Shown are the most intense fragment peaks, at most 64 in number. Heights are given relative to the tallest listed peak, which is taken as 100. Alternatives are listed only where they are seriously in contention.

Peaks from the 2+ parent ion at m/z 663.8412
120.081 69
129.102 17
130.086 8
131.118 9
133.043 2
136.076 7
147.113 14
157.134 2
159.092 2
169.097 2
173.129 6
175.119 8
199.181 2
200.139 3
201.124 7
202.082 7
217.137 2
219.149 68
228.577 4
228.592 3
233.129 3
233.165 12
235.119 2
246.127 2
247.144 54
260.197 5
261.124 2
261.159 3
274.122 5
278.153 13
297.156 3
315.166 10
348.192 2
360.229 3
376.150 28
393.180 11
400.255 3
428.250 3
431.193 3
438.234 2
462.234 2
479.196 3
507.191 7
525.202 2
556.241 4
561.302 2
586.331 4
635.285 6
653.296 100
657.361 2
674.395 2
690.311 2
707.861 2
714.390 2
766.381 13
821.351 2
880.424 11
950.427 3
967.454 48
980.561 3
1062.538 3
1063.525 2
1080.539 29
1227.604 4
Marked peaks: 147.113 y1 +K; 278.153 y2 +M; 393.180 y3 +D; 556.241 y4 +Y; 653.296 y5 +P; 766.381 y6 +I; 880.424 y7 +N; 967.454 y8 +S; 1080.539 y9 +I; 1227.604 y10 +F; 247.144 b2 +VF; 360.229 b3 +I; 561.302 b5 +SN; 129.102 y1-H2O; 130.086 y1-NH3; 261.124 y2-NH3; 376.150 y3-NH3; 635.285 y5-H2O; 950.427 y8-NH3; 1062.538 y9-H2O; 657.361 b6-NH3; 219.149 a2; 173.129 int. IS-CO; 201.124 int. IS; 202.082 int. SN; 233.165 int. FI-CO; 261.159 int. FI; 297.156 int. ISN-H2O; 315.166 int. ISN; 348.192 int. FIS; 428.250 int. ISNI; 462.234 int. FISN; 507.191 int. PYDM; 120.081 immonium F; 136.076 immonium Y
Peptide matches: {"VFISNIPYDMK": 0.99}
PTMs: none
Elemental formula: C62H95N13O17S
Calculated mass: 1325.6690 Da
Mass error: -0.8 ppm
Bonds covered: 10 of 10
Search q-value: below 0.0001
From protein: Myelin expression factor 2 (MYEF2, Q9P2K5)
Position in protein: 102-112
Neutral mass: 1325.668 Da
Order not shown by the fragments: none

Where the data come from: Sample from Homo sapiens. Protease for the digest: trypsin. Acquisition details: instrument Orbitrap Exploris 480, fragmentation HCD.